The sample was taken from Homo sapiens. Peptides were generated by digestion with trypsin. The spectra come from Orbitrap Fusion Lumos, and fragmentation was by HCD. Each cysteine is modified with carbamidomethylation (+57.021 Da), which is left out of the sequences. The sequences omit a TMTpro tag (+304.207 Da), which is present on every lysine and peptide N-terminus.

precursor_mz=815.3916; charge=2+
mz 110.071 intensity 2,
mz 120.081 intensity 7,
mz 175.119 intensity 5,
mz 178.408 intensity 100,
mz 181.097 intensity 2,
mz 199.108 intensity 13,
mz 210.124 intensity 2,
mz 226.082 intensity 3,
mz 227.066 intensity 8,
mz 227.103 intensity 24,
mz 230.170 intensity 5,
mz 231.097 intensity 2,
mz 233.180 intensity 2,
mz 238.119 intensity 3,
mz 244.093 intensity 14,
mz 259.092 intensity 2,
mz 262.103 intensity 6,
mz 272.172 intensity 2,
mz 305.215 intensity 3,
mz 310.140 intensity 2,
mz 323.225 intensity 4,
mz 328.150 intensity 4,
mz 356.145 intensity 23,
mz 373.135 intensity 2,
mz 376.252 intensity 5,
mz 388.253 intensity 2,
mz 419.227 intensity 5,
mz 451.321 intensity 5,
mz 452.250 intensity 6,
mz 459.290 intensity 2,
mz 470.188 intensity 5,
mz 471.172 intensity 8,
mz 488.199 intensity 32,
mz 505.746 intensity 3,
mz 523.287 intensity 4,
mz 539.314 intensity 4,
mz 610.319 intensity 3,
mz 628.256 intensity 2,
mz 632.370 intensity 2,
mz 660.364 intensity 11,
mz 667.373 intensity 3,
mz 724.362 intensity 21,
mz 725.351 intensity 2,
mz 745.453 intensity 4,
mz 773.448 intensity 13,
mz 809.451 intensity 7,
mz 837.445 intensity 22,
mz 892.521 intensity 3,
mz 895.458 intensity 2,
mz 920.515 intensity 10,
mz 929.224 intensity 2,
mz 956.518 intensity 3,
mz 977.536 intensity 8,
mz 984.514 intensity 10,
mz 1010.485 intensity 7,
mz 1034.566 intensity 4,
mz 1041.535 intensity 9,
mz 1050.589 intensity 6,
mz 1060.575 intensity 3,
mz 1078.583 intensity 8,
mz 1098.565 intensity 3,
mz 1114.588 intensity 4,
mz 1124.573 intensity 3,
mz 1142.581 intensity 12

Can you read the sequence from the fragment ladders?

The precursor, m/z 815.3916 with charge state 2+, has neutral mass 1628.769 Da.

Here is the b series, read from the N-terminus and starting from a proton (1.007):
b1 452.250: +451.243 = M(+15.99) with the terminal +304.21
b2 523.287: +71.037 = A
b3 610.319: +87.032 = S
b4 724.362: +114.043 = N
b5 837.445: +113.083 = L/I
b6 984.514: +147.069 = F
b7 1041.535: +57.021 = G
b8 1142.581: +101.046 = T
Delta (MH+ - H2O - last b): 469.18 = an open gap

Putting the steps together: M(ox)ASNLFGT[469.18 Da]. This is not a full sequence. L stands for leucine or isoleucine, which have the same mass.

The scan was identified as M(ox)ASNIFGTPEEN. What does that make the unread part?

469.18 Da is PEEN, whose residues add up to 469.181.
Its calculated mass is 1628.768 Da, and the precursor gives 1628.769.

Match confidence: 99%
Interpreted peaks:
F immonium 120.081
y2-H2O 244.093
y2 262.103
cleaved tag 305.215
int(TPE-H2O) 310.140
int(TPE) 328.150
int(PEE) 356.145
y3-H2O 373.135
int(IFGT) 419.227
b1 452.250
b2-CH4SO 459.290
y4-H2O 470.188
y4-NH3 471.172
y4 488.199
b2 523.287
b3 610.319
y6-H2O 628.256
b4-CH4SO 660.364
b4 724.362
b5-CH4SO 773.448
a5 809.451
b5 837.445
b6-CH4SO 920.515
a6 956.518
b7-CH4SO 977.536
b6 984.514
b7 1041.535
b8-CH4SO 1078.583
a8 1114.588
b8-H2O 1124.573
b8 1142.581